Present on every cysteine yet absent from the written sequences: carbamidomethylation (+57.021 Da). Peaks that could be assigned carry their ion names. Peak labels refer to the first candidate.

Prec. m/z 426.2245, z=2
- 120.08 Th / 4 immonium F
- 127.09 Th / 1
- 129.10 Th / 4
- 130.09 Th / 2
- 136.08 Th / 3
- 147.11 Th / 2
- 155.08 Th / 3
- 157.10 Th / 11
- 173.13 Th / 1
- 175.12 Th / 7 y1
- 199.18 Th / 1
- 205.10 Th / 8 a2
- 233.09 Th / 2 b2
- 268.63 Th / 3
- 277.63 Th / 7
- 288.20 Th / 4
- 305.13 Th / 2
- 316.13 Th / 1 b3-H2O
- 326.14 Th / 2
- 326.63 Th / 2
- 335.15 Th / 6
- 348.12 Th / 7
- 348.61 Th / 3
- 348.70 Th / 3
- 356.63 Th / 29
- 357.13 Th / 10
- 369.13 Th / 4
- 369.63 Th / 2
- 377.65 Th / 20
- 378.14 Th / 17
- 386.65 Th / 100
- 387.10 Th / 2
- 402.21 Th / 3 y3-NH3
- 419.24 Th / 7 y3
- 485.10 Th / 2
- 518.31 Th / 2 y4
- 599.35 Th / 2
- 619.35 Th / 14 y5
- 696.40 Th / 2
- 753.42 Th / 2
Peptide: TMTVPFR - fairly confident
Modifications: none; Error: -3.1 ppm; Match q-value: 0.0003; From protein: Titin (Ttn, A2ASS6); Taxon: Mus musculus; Precursor neutral mass: 850.434 Da; Order not shown by the fragments: T1-M2, P5-F6

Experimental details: Species of origin: Mus musculus. The study examines how pancreatic cancer-induced cachexia changes the active kinome of skeletal muscle. Mice received orthotopic pancreatic cancer cells or a sham surgery. Quadriceps muscle was collected when tumour-bearing mice showed cachexia and was profiled by kinase inhibitor bead enrichment and LC-MS/MS. Recorded for this sample: strain: C57BL/6J; material: quadriceps muscle; extract: multiplexed kinase inhibitor bead enrichment. Proteins were digested with trypsin. MS/MS on Q Exactive HF, fragmentation by HCD.